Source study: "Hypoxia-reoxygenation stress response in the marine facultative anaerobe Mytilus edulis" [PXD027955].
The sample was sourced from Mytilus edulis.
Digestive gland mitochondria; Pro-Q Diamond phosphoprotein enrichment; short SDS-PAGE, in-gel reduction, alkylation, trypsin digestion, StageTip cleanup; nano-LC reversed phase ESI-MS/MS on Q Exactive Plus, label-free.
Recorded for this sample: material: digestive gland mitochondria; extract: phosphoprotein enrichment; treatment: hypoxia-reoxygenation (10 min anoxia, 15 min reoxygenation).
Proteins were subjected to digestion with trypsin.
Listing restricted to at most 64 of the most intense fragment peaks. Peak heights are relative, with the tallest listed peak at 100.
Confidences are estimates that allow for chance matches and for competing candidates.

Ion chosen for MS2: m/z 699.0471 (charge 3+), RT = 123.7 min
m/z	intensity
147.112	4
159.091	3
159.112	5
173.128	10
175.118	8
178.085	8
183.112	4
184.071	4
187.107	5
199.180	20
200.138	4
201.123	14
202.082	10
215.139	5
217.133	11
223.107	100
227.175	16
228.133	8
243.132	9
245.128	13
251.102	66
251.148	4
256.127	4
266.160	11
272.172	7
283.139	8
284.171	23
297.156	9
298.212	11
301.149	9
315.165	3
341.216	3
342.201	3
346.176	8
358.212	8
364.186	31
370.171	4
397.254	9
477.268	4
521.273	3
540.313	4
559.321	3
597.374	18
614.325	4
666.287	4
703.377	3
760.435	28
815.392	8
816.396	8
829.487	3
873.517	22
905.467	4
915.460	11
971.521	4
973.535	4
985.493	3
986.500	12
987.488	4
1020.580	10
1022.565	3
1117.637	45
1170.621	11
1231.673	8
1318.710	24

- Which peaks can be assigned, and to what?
  147.112 [y1]; 284.171 [y2]; 397.254 [y3]; 597.374 [y5]; 760.435 [y6]; 873.517 [y7]; 1020.580 [y8]; 1117.637 [y9]; 559.321 [y9^2]; 1231.673 [y10]; 1318.710 [y11]; 251.102 [b2]; 364.186 [b3]; 477.268 [b4]; 266.160 [y2-H2O]; 346.176 [b3-H2O]; 223.107 [a2]; 159.112 [SV-CO internal]; 173.128 [SI-CO internal]; 183.112 [SI-H2O internal]; 184.071 [NS-H2O internal]; 187.107 [SV internal]; 199.180 [LI-CO internal]; 200.138 [IN-CO internal]; 201.123 [SI internal]; 202.082 [NS internal]; 217.133 [PF-CO internal]; 227.175 [LI internal]; 228.133 [IN internal]; 245.128 [PF internal]; 251.148 [IH internal]; 283.139 [NSV-H2O internal]; 297.156 [INS-H2O internal]; 301.149 [NSV internal]; 315.165 [INS internal]; 341.216 [LIN internal]; 358.212 [PFI internal]; 521.273 [PFIY internal]

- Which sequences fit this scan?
  SYLINSVSNPFIYSIIHK
ID confidence: 0.99

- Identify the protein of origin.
  G-protein coupled receptors family 1 profile domain-containing protein (MEDL_12996, A0A8S3QZ07), residues 336 to 353.

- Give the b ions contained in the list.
  b2, b3 and b4.

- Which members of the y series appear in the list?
  y1, y2, y3, y5, y6, y7, y8, y9, y10 and y11.